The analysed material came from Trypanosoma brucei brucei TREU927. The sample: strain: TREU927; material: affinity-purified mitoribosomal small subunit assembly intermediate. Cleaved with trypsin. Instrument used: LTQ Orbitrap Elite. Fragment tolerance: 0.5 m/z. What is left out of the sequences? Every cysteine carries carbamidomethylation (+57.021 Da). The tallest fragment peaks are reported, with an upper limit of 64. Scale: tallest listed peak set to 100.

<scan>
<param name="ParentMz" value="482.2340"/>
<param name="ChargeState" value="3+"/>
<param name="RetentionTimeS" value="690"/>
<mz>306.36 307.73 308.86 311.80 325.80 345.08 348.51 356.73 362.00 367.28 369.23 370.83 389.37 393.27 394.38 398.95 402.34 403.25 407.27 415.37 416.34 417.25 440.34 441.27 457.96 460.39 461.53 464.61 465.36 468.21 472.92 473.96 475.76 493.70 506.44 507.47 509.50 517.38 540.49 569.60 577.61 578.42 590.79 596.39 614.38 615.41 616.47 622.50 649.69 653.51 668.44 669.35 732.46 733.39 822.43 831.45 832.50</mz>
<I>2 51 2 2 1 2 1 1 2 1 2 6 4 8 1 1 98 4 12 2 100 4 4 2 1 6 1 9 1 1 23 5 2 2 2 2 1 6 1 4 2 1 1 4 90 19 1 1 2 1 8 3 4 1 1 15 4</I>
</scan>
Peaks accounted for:
* 517.38 = y5+
* 614.38 = y6+ +P
* 307.73 = y6++
* 389.37 = y7++ +Y
* 668.44 = b6+
* 831.45 = b7+ +Y
* 416.34 = b7++
* 464.61 = b8++ +P
* 596.39 = y6-H2O+
* 407.27 = b7-H2O++
* 393.27 = a4+
* 615.41 = y6+ iso1
* 669.35 = b6+ iso1
* 832.50 = b7+ iso1
Peptide: VAHISCYPGPTDK
Conf.: 99%
Theoretical neutral mass: 1443.6816 Da | Precursor mass error: -1.0 ppm | Intensity explained: 62% | Cleavages seen: 3 of 12 | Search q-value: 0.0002 | Protein: Ribosomal protein L22p/L17e (Tb07.13M20.680, Q57Y86) | Position in protein: 198-210 | Taxon: Trypanosoma brucei